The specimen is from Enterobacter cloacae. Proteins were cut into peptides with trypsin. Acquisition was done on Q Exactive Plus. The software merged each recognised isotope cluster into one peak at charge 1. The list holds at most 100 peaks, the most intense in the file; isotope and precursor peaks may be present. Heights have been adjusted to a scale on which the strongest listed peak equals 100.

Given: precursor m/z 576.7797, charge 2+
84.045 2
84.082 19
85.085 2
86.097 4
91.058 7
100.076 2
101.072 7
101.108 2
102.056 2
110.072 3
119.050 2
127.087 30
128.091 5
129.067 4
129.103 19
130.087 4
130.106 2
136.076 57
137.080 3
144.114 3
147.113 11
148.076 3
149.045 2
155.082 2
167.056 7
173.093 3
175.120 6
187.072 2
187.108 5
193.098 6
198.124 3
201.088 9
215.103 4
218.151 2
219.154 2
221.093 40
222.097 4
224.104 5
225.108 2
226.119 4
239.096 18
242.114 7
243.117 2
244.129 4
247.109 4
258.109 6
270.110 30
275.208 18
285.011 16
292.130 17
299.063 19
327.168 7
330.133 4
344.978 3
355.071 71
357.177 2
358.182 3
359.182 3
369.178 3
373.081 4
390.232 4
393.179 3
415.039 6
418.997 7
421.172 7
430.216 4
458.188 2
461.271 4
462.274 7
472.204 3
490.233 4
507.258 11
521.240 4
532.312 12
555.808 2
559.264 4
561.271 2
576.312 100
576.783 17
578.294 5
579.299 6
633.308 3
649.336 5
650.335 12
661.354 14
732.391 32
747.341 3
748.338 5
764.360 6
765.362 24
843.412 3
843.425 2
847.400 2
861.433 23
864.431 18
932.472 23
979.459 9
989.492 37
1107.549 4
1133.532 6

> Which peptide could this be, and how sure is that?
YGAEAEAADKK
Estimated probability: 99%

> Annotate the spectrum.
147.113 is y1, 275.208 is y2, 390.232 is y3, 461.271 is y4, 532.312 is y5, 661.354 is y6, 732.391 is y7, 861.433 is y8, 932.472 is y9, 989.492 is y10, 221.093 is b2, 292.130 is b3, 421.172 is b4, 129.103 is y1-H2O, 130.087 is y1-NH3, 358.182 is y7-NH3 2+, 843.425 is y8-H2O, 193.098 is a2, 393.179 is a4, 576.783 is parent 2+, 258.109 is internal GAE, 330.133 is internal EAE, 84.045 is imm(E-H2O), 84.082 is imm(K-NH3), 101.108 is imm(K), 102.056 is imm(E), 136.076 is imm(Y), 85.085 is imm(K-NH3) M+1, 130.106 is y1-H2O M+1, 137.080 is imm(Y) M+1, 222.097 is b2 M+1

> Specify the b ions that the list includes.
b2, b3 and b4.

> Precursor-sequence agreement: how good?
m/z (calc) = 576.7802; error = -0.9 ppm.